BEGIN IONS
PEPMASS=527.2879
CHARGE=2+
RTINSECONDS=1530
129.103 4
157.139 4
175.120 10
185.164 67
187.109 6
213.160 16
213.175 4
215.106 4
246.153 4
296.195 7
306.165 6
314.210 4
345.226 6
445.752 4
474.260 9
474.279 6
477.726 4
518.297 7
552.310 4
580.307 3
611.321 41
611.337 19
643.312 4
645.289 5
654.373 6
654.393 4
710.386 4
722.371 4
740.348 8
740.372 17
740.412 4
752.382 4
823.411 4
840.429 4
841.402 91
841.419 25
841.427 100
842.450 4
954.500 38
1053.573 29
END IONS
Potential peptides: {"VITEHEVAR": 0.99}
Calculated mass: 1052.5615 Da
Precursor mass error: -0.2 ppm
Share of listed intensity explained: 50%
Backbone bonds with an ion: 8 of 8
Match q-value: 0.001
Source protein: Semenogelin-2 (SEMG2, P0C7A5)
Residues: 556-564
Order not shown by the fragments: none
Matched peaks:
175.120 → y1
246.153 → y2
345.226 → y3
474.260 → y4
611.321 → y5
306.165 → y5^2
740.372 → y6
841.419 → y7
954.500 → y8
213.160 → b2
314.210 → b3
580.307 → b5
722.371 → y6-H2O
823.411 → y7-H2O
296.195 → b3-H2O
185.164 → a2
552.310 → a5
1053.573 → prec

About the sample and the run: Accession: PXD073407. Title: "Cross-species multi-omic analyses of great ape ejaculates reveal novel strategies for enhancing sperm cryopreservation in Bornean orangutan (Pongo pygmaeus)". Species listed for the study: Pan troglodytes and Pongo pygmaeus. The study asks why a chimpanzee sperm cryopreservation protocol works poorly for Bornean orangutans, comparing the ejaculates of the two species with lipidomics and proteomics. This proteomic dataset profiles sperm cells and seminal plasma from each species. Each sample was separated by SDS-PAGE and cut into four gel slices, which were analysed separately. Conditions of this sample: material: seminal plasma. Proteins were cut into peptides with trypsin. Spectra were acquired on Orbitrap Fusion.